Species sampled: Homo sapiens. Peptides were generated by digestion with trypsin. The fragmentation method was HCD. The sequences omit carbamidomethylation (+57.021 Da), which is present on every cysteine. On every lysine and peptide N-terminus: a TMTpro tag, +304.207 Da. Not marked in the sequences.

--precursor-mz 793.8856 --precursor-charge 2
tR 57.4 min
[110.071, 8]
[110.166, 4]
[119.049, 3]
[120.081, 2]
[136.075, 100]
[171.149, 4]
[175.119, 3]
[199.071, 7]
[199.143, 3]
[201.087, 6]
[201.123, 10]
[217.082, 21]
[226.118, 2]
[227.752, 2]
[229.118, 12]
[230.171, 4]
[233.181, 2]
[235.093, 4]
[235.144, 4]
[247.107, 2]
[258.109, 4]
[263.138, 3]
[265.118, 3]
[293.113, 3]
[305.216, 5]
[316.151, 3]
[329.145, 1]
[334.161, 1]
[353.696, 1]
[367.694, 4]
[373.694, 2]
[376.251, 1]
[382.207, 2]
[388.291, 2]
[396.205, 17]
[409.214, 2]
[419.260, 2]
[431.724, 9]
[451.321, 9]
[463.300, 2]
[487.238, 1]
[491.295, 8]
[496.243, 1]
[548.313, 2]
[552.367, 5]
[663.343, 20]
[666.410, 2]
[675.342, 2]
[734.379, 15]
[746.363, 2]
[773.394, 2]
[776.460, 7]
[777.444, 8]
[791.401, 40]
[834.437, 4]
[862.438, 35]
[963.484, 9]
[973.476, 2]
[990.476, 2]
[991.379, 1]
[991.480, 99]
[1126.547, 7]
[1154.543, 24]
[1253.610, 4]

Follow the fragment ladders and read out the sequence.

Precursor m/z 793.8856, charge 2+, neutral mass 1585.757 Da.

b-ion series, N-terminus onward, starting at 1.007 (a proton):
b1 491.295: +490.288 = W with the terminal +304.21
b2 548.313: +57.018 = G
b3 663.343: +115.030 = D
b4 734.379: +71.036 = A
b5 791.401: +57.022 = G
b6 862.438: +71.037 = A
b7 991.480: +129.042 = E
b8 1154.543: +163.063 = Y
b9 1253.610: +99.067 = V
From the last b ion up to MH+ less water: 315.14 = a gap of unknown composition

Reading, N- to C-terminus: WGDAGAEYV<gap 315.14> (unresolved stretches are given as masses).

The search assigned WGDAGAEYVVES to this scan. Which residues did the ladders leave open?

315.14 = VES (calculated 315.143)
The peptide's calculated mass is 1585.758 Da.

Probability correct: 0.99
Identified fragments: 235.093 -> y2+ | 334.161 -> y3+ | 491.295 -> b1+ | 548.313 -> b2+ | 663.343 -> b3+ | 734.379 -> b4+ | 791.401 -> b5+ | 862.438 -> b6+ | 991.480 -> b7+ | 1154.543 -> b8+ | 1253.610 -> b9+ | 217.082 -> y2-H2O+ | 316.151 -> y3-H2O+ | 773.394 -> b5-H2O+ | 973.476 -> b7-H2O+ | 463.300 -> a1+ | 834.437 -> a6+ | 963.484 -> a7+ | 1126.547 -> a8+ | 171.149 -> internal VV-CO | 199.143 -> internal VV | 201.087 -> internal AE | 201.123 -> internal VE-CO | 229.118 -> internal VE | 235.144 -> internal YV-CO | 258.109 -> internal GAE | 263.138 -> internal YV | 265.118 -> internal EY-CO | 293.113 -> internal EY | 329.145 -> internal AGAE | 136.075 -> imm. Y | 305.216 -> tag ion